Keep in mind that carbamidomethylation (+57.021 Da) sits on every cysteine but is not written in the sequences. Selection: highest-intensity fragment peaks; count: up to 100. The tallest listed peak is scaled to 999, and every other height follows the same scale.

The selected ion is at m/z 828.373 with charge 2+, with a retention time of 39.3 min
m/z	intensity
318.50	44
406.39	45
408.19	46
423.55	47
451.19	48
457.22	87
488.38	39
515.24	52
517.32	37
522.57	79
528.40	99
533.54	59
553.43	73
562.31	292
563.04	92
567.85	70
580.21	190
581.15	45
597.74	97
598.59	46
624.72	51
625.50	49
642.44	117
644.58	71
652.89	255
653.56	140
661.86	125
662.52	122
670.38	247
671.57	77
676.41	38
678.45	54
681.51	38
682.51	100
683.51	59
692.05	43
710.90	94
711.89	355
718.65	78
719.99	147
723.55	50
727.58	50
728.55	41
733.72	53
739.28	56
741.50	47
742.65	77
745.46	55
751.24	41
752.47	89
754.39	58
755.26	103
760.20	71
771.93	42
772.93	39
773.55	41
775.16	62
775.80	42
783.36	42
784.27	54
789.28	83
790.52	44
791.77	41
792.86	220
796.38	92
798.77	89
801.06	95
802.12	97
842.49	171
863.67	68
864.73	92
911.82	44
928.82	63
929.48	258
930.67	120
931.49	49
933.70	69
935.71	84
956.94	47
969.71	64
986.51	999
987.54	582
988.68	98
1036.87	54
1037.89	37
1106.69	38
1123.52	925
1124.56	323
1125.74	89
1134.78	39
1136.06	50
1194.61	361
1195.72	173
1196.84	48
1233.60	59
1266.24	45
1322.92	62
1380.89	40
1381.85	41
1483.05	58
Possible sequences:
#1 FSVQAHGSCCVFTR (prob. 99%)
Mods: only the fixed ones; Formula: C70H106N22O21S2; Share of listed intensity explained: 50%; Bonds covered: 9 of 13; Protein match: Alpha-2-macroglobulin like 1 (A2ML1, A0A8V0ZQ48); Taxon: Gallus gallus
Ion assignments: y3-NH3 406.39; b5-H2O 515.24; y9++ 562.31; a6 642.44; y11-H2O++ 652.89; y11++ 661.86; b6 670.38; b6 M+1 671.57; y5 682.51; b7 727.58; y13++ 755.26; b8-H2O 796.38; y6 842.49; y7 929.48; y7 M+1 930.67; y8 986.51; y8 M+1 987.54; y9 1123.52; y9 M+1 1124.56; y10 1194.61; y10 M+1 1195.72; b11 1233.60

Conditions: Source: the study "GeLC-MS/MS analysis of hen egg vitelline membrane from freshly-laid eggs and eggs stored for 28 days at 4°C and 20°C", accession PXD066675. Organism: Gallus gallus. The study asks how the proteome of the hen egg vitelline membrane changes during 28 days of egg storage at 4 °C and at 20 °C. Membranes from freshly laid eggs and from stored eggs were pooled (six pools of four eggs per condition) and analysed by label-free GeLC-MS/MS in technical triplicate. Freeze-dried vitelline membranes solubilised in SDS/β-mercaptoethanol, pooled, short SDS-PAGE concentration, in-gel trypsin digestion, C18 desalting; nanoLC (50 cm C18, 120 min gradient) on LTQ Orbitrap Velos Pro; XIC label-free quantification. Conditions of this sample: strain: Lohmann Tradition laying hens; material: egg vitelline membrane; time: 0 days (freshly laid); treatment: none (freshly laid). Proteolysis: trypsin. Spectra were acquired on LTQ Orbitrap Velos. Fragment tolerance: 0.5 m/z.